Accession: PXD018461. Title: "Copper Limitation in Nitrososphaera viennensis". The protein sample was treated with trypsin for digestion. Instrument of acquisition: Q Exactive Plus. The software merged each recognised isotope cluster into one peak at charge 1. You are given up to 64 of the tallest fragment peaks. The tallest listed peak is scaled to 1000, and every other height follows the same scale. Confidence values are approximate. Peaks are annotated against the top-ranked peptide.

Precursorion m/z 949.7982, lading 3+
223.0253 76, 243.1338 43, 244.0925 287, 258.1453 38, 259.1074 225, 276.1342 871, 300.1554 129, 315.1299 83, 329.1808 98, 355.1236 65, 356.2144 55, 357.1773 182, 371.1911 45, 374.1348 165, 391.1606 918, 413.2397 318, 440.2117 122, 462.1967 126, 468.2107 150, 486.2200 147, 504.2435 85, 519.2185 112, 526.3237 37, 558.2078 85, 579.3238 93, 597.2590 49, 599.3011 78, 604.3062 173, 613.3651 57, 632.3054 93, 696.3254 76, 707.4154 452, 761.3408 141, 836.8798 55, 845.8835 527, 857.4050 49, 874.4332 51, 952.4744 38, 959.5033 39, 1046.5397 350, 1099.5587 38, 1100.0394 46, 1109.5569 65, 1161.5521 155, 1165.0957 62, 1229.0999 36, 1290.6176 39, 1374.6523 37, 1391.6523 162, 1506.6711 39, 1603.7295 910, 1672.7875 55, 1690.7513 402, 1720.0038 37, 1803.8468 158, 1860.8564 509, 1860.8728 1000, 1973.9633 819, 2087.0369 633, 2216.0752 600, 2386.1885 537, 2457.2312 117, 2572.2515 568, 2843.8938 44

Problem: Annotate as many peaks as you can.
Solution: 1860.8728: y16+, 391.1606: b3+, 1603.7295: y13+, 276.1342: b2+, 1973.9633: y17+, 2087.0369: y18+, 2216.0752: y19+, 2572.2515: b23+, 2386.1885: y21+, 845.8835: y14++, 707.4154: y5+, 1690.7513: y14+, 1046.5397: y8+, 413.2397: GIEI internal, 244.0925: QD internal, 259.1074: b2-NH3+, 357.1773: DAGI internal, 604.3062: a6+, 374.1348: b3-NH3+, 1391.6523: y11+, 1803.8468: y15+, 1161.5521: y9+, 761.3408: b7+, 300.1554: GIE internal, 462.1967: b4+, 2457.2312: y22+, 519.2185: b5+, 579.3238: y4+, 632.3054: b6+, 315.1299: QDA internal, 696.3254: y11++, 1165.0957: y20++, 836.8798: y14-H2O++, 356.2144: IEI internal, 1672.7875: y14-H2O+, 874.4332: b8+, 857.4050: b8-NH3+, 1100.0394: y19-NH3++, 371.1911: AGIE internal, 243.1338: IE internal, 1290.6176: y10+, 1506.6711: y12+, 959.5033: y7+, 1099.5587: y19-H2O++, 258.1453: y2-H2O+, 1374.6523: y11-NH3+, 1229.0999: y22++

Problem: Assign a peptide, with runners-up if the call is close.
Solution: FQDAGIEIIGISPDTEDSHDKFREK (confidence 0.99)

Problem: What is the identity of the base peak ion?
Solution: It is y16+ at m/z 1860.8728: the last 16 residues (GISPDTEDSHDKFREK), charge 1+.

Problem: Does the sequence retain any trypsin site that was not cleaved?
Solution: 2: after K21 and R23.

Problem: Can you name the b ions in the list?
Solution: b2, b3, b4, b5, b6, b7, b8 and b23.